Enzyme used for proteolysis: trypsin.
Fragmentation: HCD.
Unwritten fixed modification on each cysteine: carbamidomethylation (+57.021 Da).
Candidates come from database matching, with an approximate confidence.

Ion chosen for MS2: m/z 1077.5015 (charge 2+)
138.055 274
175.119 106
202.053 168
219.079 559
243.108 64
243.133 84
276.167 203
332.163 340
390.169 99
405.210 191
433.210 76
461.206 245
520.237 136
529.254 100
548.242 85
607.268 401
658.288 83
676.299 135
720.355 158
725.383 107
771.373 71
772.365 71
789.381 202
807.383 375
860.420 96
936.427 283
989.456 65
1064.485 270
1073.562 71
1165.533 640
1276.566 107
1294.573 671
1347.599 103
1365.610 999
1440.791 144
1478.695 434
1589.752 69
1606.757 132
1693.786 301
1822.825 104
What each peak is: 175.119 [y1 +R]; 276.167 [y2 +T]; 405.210 [y3 +E]; 520.237 [y4 +D]; 607.268 [y5 +S]; 720.355 [y6 +L]; 807.383 [y7 +S]; 936.427 [y8 +E]; 1064.485 [y9 +Q]; 1165.533 [y10 +T]; 1294.573 [y11 +E]; 1365.610 [y12 +A]; 1478.695 [y13 +L]; 1606.757 [y14 +Q]; 1693.786 [y15 +S]; 1822.825 [y16 +E]; 219.079 [b2 +AM(+15.99)]; 332.163 [b3 +L]; 461.206 [b4 +E]; 548.242 [b5 +S]; 676.299 [b6 +Q]; 789.381 [b7 +L]; 860.420 [b8 +A]; 989.456 [b9 +E]; 1347.599 [b12 +TQE]; 1276.566 [y11-H2O]; 658.288 [b6-H2O]; 725.383 [b7-CH4SO]; 771.373 [b7-H2O]; 433.210 [a4]; 243.133 [int LE]; 390.169 [int M(+15.99)LE]
Top hit: AM(+15.99)LESQLAETQESLSDETR
ID confidence: near certain
PTMs: oxidation on M2
Chemical formula: C86H144N24O38S
Theoretical neutral mass: 2152.9794 Da
Error: +4.2 ppm
Intensity explained: 89%
Bonds covered: 17 of 18